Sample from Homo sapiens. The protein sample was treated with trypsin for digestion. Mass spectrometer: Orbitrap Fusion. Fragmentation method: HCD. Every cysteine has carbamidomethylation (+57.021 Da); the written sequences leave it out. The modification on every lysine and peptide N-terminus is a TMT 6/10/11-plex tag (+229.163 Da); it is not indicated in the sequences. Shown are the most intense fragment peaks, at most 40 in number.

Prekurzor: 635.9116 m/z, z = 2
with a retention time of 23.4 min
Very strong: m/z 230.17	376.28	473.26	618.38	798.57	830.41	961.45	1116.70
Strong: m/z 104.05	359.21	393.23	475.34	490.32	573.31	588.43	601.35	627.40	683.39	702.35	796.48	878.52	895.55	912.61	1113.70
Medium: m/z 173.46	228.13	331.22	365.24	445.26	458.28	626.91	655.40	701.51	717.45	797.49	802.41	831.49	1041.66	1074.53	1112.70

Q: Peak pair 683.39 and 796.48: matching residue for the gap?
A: The difference is 113.09, which corresponds to leucine or isoleucine (L/I), residue mass 113.08.

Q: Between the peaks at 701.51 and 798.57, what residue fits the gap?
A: Gap 97.06: proline (P), residue mass 97.05.

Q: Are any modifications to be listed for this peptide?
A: Modifications to report: none.

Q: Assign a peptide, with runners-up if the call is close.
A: {"ENPLLVK": "confident, 99%"}

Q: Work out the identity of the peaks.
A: 230.17 whole tag, 331.22 a1, 359.21 b1, 376.28 y1, 445.26 a2, 473.26 b2, 475.34 y2, 588.43 y3, 626.91 parent-18^2, 627.40 parent-17^2, 655.40 a4, 683.39 b4, 701.51 y4, 796.48 b5, 798.57 y5, 878.52 b6-17, 895.55 b6, 912.61 y6
Probable second peptide in the scan: EVDEQMLNVQNK, charge 3, m/z 635.68; its peaks: 458.28 b2, 490.32 y2, 573.31 b3, 618.38 y3, 702.35 b4, 717.45 y4, 830.41 b5, 831.49 y5, 961.45 b6, 1074.53 b7